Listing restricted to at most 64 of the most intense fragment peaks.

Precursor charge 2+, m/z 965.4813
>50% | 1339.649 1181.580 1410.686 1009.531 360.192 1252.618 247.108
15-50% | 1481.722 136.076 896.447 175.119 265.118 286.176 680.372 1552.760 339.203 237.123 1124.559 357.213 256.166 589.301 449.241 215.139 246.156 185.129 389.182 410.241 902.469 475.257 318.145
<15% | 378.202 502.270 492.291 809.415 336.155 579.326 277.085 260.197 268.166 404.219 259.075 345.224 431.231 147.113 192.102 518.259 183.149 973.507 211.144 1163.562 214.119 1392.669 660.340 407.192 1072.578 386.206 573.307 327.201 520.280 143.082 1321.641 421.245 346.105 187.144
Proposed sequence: YTLAAASAGDLSETSFVAR
Conf.: confident, 99%
Runners-up: none in contention
Modifications: none | Molecular formula: C84H132N22O30 | Theoretical neutral mass: 1928.9480 Da | Mass error: +0.0 ppm | Cleavages seen: 17 of 18 | Precursor neutral mass: 1928.948 Da
Peak assignments:
m/z 1339.649: y13
m/z 1181.580: y11
m/z 1410.686: y14
m/z 1009.531: y9
m/z 360.192: b3-H2O
m/z 1252.618: y12
m/z 247.108: b2-H2O
m/z 1481.722: y15
m/z 136.076: imm. Y
m/z 896.447: y8
m/z 175.119: y1
m/z 265.118: b2
m/z 286.176: TLA internal
m/z 680.372: y6
m/z 1552.760: y16
m/z 237.123: a2
m/z 1124.559: y10
m/z 357.213: TLAA internal
m/z 256.166: LAA internal
m/z 449.241: b4
m/z 215.139: TL internal
m/z 246.156: y2
m/z 185.129: LA internal
m/z 318.145: TSF-H2O internal
m/z 378.202: b3
m/z 502.270: b5-H2O
m/z 492.291: y4
m/z 809.415: y7
m/z 336.155: TSF internal
m/z 579.326: y5
m/z 268.166: TLA-H2O internal
m/z 345.224: y3
m/z 431.231: b4-H2O
m/z 1163.562: y11-H2O
m/z 214.119: AAA internal
m/z 1392.669: y14-H2O
m/z 660.340: b7-H2O
m/z 573.307: b6-H2O
m/z 327.201: LAAA internal
m/z 520.280: b5
m/z 143.082: AA internal
m/z 1321.641: y13-H2O
m/z 421.245: a4
m/z 187.144: TL-CO internal

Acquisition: Organisms in this study: Spodoptera frugiperda and Trichoplusia ni. Experimental condition: strain: Sf21; material: cells; extract: tryptic peptides, high pH reversed-phase prefractionated; method: MaxQuant Andromeda peak list, HCD FTMS. The protein sample was treated with trypsin for digestion. The software merged each recognised isotope cluster into one peak at charge 1.